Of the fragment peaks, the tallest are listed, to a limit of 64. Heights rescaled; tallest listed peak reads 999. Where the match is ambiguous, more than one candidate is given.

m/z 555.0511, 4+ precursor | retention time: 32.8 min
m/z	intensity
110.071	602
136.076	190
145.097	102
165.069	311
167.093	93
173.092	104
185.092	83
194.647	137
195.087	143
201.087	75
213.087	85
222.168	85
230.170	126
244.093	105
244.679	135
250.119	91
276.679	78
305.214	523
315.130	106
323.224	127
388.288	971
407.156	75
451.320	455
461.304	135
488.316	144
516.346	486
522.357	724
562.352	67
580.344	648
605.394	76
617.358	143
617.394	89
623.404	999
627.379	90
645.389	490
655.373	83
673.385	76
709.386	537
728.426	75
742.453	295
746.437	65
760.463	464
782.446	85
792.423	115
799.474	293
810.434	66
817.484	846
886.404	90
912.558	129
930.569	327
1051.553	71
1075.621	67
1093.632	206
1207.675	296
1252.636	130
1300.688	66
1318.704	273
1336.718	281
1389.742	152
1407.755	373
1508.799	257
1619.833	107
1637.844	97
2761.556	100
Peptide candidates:
1) M[Oxidation]K[TMTpro]ETAENYLGHTAK[TMTpro] [very strong, 99%]
Chemical formula: C84[13C]14H159N21[15N]4O30S | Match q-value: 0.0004 | Protein match: Stress-70 protein, mitochondrial (Hspa9, P48721) | Taxon: Rattus norvegicus | Observed mass: 2216.175 Da | Stretches of unproven order: M1-K2
Assignments:
110.071  immonium H
136.076  immonium Y
145.097  int TA-CO
167.093  int GH-CO
173.092  int TA
195.087  int GH
201.087  int AE
244.093  int EN
305.214  cleaved tag
315.130  int AEN
407.156  int ENY
451.320  y(1)+
516.346  b(2)-CH4SO+
522.357  y(2)+
562.352  int K[TMTpro]E
580.344  b(2)+
605.394  y(3)-H2O+
623.404  y(3)+
645.389  b(3)-CH4SO+
709.386  b(3)+
742.453  y(4)-H2O+
746.437  b(4)-CH4SO+
760.463  y(4)+
792.423  b(4)-H2O+
799.474  y(5)-H2O+
810.434  b(4)+
817.484  y(5)+
912.558  y(6)-H2O+
930.569  y(6)+
1075.621  y(7)-H2O+
1093.632  y(7)+
1207.675  y(8)+
1318.704  y(9)-H2O+
1336.718  y(9)+
1389.742  y(10)-H2O+
1407.755  y(10)+
1508.799  y(11)+
1619.833  y(12)-H2O+
1637.844  y(12)+

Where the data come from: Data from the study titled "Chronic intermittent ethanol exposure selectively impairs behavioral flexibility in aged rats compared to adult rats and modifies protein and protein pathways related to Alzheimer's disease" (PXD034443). Sample species: Rattus norvegicus. Conditions of this sample: material: hippocampus; time: young adult (8 weeks old at start); tmt mix: ethanol gavage and water gavage rats; fraction: 21. Digest: trypsin. Spectrometer: Q Exactive HF.